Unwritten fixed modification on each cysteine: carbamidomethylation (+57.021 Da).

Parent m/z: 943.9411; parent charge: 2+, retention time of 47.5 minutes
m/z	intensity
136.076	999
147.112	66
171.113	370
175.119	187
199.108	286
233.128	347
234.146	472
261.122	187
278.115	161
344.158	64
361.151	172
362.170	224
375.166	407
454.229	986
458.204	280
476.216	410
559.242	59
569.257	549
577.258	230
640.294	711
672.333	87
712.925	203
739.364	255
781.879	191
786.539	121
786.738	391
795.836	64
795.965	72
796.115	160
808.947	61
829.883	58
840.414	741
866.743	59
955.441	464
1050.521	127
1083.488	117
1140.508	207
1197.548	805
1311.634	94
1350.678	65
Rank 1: TPYNTLGGGAN[+0.9840]TVADGYSK
Chance of being right: 99%
Modified residues: deamidation on N11
Chemical formula: C81H123N21O31
Monoisotopic mass: 1885.8694 Da
Precursor mass error: -0.9 ppm
Share of listed intensity explained: 82%
Observed mass: 1885.868 Da
Order not fixed by the main ion series: T1-P2, G9-A10, G16-Y17
Ions assigned: 136.076 [Y immonium] | 454.229 [y4] | 1197.548 [y13] | 840.414 [y8] | 640.294 [y6] | 569.257 [y5] | 234.146 [y2] | 955.441 [y9] | 476.216 [b4] | 375.166 [internal-PYN] | 171.113 [a2] | 233.128 [internal-PY-28] | 199.108 [b2] | 458.204 [b4-18] | 739.364 [y7] | 577.258 [b5] | 362.170 [b3] | 1140.508 [y12] | 261.122 [internal-PY] | 278.115 [internal-YN] | 1083.488 [y11] | 672.333 [b6-18] | 147.112 [y1] | 344.158 [b3-18] | 559.242 [b5-18]

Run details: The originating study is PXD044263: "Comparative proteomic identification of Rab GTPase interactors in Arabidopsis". Organism of origin: Arabidopsis thaliana. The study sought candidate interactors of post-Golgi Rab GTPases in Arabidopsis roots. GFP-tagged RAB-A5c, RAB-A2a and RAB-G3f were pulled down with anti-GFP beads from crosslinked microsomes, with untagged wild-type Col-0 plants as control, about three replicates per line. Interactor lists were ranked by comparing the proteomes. Sample conditions: strain: Col-0; material: roots; treatment: naphthyl acetic acid; dose: 5 µM; time: 3 days after treatment (17 days growth); medium: 0.3x Murashige and Skoog, 1% sucrose, liquid; extract: anti-GFP co-immunoprecipitation of crosslinked microsomes. Protein digestion was performed with trypsin. Acquired on Q Exactive.